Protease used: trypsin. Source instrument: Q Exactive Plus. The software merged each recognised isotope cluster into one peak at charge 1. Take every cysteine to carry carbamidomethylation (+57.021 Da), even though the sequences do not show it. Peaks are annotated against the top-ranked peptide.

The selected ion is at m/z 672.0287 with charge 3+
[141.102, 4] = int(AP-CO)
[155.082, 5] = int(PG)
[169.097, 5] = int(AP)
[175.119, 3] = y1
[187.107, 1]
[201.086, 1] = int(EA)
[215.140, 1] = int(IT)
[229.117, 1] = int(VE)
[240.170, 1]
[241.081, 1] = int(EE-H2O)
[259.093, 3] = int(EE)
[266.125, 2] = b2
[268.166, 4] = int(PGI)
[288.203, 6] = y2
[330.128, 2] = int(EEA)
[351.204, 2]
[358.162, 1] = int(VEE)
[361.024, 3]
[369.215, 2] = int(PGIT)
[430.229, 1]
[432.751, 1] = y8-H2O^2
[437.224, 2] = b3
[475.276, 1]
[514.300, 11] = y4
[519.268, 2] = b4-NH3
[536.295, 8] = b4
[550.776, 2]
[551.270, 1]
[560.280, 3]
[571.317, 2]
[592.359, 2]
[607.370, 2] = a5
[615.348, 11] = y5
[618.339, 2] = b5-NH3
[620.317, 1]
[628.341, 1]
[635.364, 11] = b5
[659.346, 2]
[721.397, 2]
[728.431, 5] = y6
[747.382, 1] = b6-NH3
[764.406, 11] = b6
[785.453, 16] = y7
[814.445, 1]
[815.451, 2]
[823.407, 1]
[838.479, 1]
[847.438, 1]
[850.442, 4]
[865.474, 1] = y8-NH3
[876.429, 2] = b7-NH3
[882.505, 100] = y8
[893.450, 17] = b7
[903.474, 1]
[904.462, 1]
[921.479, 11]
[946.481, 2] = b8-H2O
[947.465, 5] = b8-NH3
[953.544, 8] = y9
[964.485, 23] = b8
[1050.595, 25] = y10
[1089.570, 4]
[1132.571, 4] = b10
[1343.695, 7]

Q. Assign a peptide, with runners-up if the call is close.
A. HQK(carb)VVEEAPAPGITPELR
Posterior probability: 90%
Other candidates: none close